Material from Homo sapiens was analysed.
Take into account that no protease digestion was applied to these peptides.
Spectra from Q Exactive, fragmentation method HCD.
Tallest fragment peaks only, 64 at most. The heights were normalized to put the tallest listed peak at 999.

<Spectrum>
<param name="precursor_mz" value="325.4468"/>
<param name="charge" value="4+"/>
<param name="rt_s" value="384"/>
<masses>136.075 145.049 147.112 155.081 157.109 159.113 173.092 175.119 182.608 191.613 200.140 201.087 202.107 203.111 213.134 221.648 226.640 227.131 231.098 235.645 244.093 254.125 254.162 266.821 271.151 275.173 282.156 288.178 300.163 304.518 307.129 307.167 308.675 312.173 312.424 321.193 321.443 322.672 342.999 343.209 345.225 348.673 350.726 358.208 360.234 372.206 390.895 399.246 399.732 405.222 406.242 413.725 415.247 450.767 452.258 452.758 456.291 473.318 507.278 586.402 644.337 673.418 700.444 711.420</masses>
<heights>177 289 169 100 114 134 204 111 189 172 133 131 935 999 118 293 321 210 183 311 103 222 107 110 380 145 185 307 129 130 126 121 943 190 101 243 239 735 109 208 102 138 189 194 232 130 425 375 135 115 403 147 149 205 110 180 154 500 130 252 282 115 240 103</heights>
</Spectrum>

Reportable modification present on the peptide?
No reportable modification.

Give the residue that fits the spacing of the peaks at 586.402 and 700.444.
Gap: 114.042 | Match: asparagine (N) | Residue mass: 114.043

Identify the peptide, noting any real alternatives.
{"RNKAENLLRGK": "99%"}

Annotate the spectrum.
147.112	y1
191.613	b3-NH3++
226.640	b4-H2O++
227.131	b4-NH3++
235.645	b4++
254.125	b2-NH3
271.151	b2
300.163	b5++
321.193	precursor-NH3++++
321.443	precursor-NH3++++ isotope
343.209	y3-NH3
348.673	b6-NH3++
350.726	y6++
360.234	y3
399.246	b3
406.242	y7-H2O++
413.725	b7++
415.247	y7++
450.767	y8++
456.291	y4-NH3
473.318	y4
586.402	y5
700.444	y6

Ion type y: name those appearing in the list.
y1, y3, y4, y5, y6, y7 and y8.

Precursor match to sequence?
The deviation from the calculated m/z of 325.4467 is +0.2 ppm.